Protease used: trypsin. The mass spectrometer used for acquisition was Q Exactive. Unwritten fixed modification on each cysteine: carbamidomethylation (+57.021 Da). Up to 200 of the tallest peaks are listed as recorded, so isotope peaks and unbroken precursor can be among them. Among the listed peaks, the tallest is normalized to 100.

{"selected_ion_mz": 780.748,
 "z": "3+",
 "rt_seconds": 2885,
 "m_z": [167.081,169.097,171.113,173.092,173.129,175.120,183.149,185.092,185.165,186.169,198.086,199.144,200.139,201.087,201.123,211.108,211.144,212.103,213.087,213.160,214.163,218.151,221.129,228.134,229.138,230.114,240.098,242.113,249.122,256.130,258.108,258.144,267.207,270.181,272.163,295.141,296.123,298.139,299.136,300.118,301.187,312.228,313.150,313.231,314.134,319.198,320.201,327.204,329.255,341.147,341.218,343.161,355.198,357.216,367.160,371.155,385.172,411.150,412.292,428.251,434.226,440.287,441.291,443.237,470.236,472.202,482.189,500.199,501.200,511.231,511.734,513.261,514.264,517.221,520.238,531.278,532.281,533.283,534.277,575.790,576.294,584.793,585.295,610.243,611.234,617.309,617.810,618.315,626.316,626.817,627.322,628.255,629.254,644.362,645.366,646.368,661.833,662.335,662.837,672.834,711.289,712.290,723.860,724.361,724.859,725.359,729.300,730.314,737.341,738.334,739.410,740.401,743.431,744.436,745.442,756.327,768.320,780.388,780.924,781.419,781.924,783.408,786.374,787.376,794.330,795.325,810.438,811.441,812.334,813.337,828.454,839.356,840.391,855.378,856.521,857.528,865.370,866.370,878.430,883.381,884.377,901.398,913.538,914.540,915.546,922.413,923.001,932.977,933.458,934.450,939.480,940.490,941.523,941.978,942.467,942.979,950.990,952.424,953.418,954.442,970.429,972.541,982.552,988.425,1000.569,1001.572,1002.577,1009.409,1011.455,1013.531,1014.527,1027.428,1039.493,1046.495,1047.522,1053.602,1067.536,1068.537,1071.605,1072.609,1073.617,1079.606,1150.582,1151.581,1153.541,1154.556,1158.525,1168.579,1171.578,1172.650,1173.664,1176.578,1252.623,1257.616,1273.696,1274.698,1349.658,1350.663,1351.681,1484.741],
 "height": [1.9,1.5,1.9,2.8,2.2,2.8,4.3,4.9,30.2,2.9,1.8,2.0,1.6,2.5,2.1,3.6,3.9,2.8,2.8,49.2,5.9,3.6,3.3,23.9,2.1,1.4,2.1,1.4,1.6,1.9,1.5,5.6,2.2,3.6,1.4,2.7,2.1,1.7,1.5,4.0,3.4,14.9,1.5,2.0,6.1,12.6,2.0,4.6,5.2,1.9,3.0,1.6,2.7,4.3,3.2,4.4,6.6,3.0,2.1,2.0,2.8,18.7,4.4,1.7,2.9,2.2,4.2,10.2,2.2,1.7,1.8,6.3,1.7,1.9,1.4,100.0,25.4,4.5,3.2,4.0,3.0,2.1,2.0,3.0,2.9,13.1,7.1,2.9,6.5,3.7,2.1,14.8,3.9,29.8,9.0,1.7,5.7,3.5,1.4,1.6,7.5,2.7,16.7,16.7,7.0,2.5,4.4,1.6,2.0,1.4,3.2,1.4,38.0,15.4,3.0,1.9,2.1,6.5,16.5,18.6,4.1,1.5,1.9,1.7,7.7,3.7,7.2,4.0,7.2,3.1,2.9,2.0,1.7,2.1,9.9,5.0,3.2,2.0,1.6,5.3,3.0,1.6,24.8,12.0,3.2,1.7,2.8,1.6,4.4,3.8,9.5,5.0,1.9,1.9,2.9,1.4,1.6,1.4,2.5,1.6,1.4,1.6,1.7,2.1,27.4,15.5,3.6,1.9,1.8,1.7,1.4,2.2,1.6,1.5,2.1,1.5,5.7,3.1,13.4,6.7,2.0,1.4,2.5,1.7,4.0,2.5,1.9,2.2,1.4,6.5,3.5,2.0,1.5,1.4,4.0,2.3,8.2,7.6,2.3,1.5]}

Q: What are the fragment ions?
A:
  218.151 y2+
  319.198 y3+
  434.226 y4+
  531.278 y5+
  644.362 y6+
  743.431 y7+
  856.521 y8+
  913.538 y9+
  1000.569 y10+
  1071.605 y11+
  1172.650 y12+
  1273.696 y13+
  213.160 b2+
  312.228 b3+
  440.287 b4+
  810.438 b8+
  939.480 b9+
  1067.536 b10+
  1168.579 b11+
  200.139 y2-H2O+
  201.123 y2-NH3+
  301.187 y3-H2O+
  982.552 y10-H2O+
  1053.602 y11-H2O+
  941.978 y19-H2O++
  942.467 y19-NH3++
  1150.582 b11-H2O+
  185.165 a2+
  412.292 a4+
  167.081 int(PS-H2O)
  171.113 int(GI)
  173.092 int(TA)
  183.149 int(IP-CO)
  185.092 int(PS)
  199.144 int(VV)
  201.087 int(AE)
  211.144 int(IP)
  212.103 int(QT-H2O)
  213.087 int(PD)
  228.134 int(VQ)
  230.114 int(QT)
  240.098 int(EQ-H2O)
  258.108 int(EQ)
  258.144 int(SGI)
  270.181 int(GIV)
  295.141 int(QPS-H2O)
  296.123 int(PDT-H2O)
  300.118 int(PSD)
  313.150 int(QPS)
  314.134 int(PDT)
  327.204 int(VVQ)
  357.216 int(SGIV)
  371.155 int(PSDA)
  385.172 int(PDTA)
  500.199 int(PSDAE)
  628.255 int(PSDAEQ)
  186.169 a2+ isotope
  214.163 b2+ isotope
  229.138 int(VQ) isotope
  313.231 b3+ isotope
  320.201 y3+ isotope
  441.291 b4+ isotope
  501.200 int(PSDAE) isotope
  532.281 y5+ isotope
  533.283 y5+ 2nd isotope
  629.254 int(PSDAEQ) isotope
  645.366 y6+ isotope
  646.368 y6+ 2nd isotope
  744.436 y7+ isotope
  745.442 y7+ 2nd isotope
  811.441 b8+ isotope
  857.528 y8+ isotope
  914.540 y9+ isotope
  915.546 y9+ 2nd isotope
  940.490 b9+ isotope
  1001.572 y10+ isotope
  1002.577 y10+ 2nd isotope
  1068.537 b10+ isotope
  1072.609 y11+ isotope
  1073.617 y11+ 2nd isotope
  1151.581 b11-H2O+ isotope
  1274.698 y13+ isotope

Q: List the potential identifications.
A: IVVQPSDAEQTTASGIVIPDTAK
Match confidence: confident, 99%
Lower-ranked matches: nothing close

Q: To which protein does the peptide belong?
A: Co-chaperonin GroES (groS, Q0RRM0), residues 16 to 38.

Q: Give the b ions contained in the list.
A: b2, b3, b4, b8, b9, b10 and b11.

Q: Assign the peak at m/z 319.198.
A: That peak, m/z 319.198, is y3+: the last 3 residues (TAK), charge 1+.

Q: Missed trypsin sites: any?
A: Zero.